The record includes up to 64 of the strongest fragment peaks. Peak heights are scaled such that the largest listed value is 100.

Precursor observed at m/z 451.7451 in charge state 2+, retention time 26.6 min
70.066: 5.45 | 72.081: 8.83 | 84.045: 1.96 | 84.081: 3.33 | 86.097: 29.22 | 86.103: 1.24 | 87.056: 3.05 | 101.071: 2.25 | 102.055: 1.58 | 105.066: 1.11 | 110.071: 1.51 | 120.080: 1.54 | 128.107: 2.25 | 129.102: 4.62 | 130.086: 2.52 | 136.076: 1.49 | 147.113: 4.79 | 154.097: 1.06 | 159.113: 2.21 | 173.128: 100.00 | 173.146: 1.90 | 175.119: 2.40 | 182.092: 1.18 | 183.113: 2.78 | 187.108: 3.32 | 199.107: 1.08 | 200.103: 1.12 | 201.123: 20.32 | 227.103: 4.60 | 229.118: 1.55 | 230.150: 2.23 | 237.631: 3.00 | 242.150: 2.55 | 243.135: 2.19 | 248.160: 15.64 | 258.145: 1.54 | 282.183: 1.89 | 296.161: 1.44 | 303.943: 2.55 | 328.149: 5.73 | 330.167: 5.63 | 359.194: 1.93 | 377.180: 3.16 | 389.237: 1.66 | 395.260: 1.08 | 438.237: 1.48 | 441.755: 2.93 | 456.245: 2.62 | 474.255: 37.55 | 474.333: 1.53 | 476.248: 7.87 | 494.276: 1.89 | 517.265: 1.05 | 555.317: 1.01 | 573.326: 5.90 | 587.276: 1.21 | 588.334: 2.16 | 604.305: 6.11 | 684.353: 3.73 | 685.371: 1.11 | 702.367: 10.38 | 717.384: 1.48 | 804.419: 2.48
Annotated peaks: 147.113 (y_1), 248.160 (y_2), 474.255 (y_4), 237.631 (y_4++), 573.326 (y_5), 702.367 (y_6), 201.123 (b_2), 330.167 (b_3), 129.102 (y_1-H2O), 130.086 (y_1-NH3), 230.150 (y_2-H2O), 359.194 (y_3-H2O), 456.245 (y_4-H2O), 229.118 (y_4-NH3++), 555.317 (y_5-H2O), 684.353 (y_6-H2O), 183.113 (b_2-H2O), 173.128 (a_2), 199.107 (int(PE-CO)), 227.103 (int(PE)), 243.135 (int(IE)), 328.149 (int(PET)), 70.066 (immonium P), 72.081 (immonium V), 84.045 (immonium E-H2O), 84.081 (immonium K-NH3), 86.097 (immonium L/I), 102.055 (immonium E)
Assignment: SIEVPETK (prob. 99%)
Modifications: none; Molecular formula: C39H67N9O15; Precursor error: -0.0 ppm; Source protein: Titin (Ttn, A2ASS6); Taxon: Mus musculus; Stretches of unproven order: S1-I2, P5-E6
Further peaks fit a co-eluting peptide: VSIQVSDR (2+, m/z 452.25): 175.119 (y_1), 187.108 (b_2), 377.180 (y_3), 476.248 (y_4), 604.305 (y_5), 717.384 (y_6), 804.419 (y_7)

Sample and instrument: The sample was obtained from Mus musculus. Protease for the digest: trypsin. These are HCD spectra acquired on Q Exactive HF.